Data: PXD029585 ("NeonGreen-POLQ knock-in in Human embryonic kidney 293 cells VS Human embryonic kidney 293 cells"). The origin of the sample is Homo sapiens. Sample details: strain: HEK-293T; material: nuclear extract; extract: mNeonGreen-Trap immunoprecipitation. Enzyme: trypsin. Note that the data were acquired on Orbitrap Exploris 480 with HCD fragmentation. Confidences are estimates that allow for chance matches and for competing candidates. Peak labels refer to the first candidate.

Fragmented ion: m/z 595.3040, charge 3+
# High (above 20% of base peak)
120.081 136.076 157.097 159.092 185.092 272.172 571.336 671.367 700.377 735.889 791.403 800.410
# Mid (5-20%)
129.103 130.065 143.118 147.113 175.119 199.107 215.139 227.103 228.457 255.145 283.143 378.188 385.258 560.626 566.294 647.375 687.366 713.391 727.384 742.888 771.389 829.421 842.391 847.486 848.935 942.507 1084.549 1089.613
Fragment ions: 157.097 -> a2; 159.092 -> Imm-W; 175.119 -> y1; 185.092 -> b2; 199.107 -> int PE-CO; 227.103 -> int PE; 255.145 -> y2-NH3; 272.172 -> y2; 385.258 -> y3; 566.294 -> y14+++; 571.336 -> y4; 671.367 -> y11++; 700.377 -> y5; 735.889 -> y12++; 791.403 -> y13-H2O++; 800.410 -> y13++; 829.421 -> y6; 848.935 -> y14++; 942.507 -> y7
Potential peptides: {"SPEETRAALEEWLPR": "almost certain"}
Molecular formula: C78H122N22O26
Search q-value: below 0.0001
Measured neutral mass: 1782.890 Da
Stretches of unproven order: T5-A8